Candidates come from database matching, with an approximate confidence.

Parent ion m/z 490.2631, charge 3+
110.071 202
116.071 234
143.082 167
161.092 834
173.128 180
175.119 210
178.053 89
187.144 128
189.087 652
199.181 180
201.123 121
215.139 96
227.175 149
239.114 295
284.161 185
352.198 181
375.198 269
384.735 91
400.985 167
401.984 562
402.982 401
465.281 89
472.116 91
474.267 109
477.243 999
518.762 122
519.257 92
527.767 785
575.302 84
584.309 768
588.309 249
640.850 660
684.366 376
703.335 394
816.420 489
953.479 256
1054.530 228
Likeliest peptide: TSLITHLDNVAER 0.99
PTMs: none
Molecular formula: C62H105N19O22
Theoretical neutral mass: 1467.7682 Da
Matched intensity: 84%
Bonds covered: 11 of 12
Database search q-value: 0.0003
Precursor neutral mass: 1467.767 Da
Stretches of unproven order: A11-E12
Fragment matches: 477.243 -> y8++, 161.092 -> a2, 527.767 -> y9++, 584.309 -> y10++, 640.850 -> y11++, 189.087 -> b2, 816.420 -> y7, 703.335 -> y6, 684.366 -> y12++, 239.114 -> TH internal, 375.198 -> y3, 953.479 -> y8, 588.309 -> y5, 1054.530 -> y9, 175.119 -> y1, 110.071 -> imm. H, 284.161 -> b3-H2O, 352.198 -> ITH internal, 199.181 -> LI-CO internal, 173.128 -> SL-CO internal, 227.175 -> LI internal, 187.144 -> IT-CO internal, 518.762 -> y9-H2O++, 201.123 -> SL internal, 474.267 -> y4, 215.139 -> IT internal, 519.257 -> y9-NH3++, 465.281 -> LITH internal, 575.302 -> y10-H2O++

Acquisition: Conditions of this sample: material: biological traces on historical clothing; extract: SDS-PAGE single band, trypsin digest. Digest: trypsin. The mass spectrometer used for acquisition was Orbitrap Astral.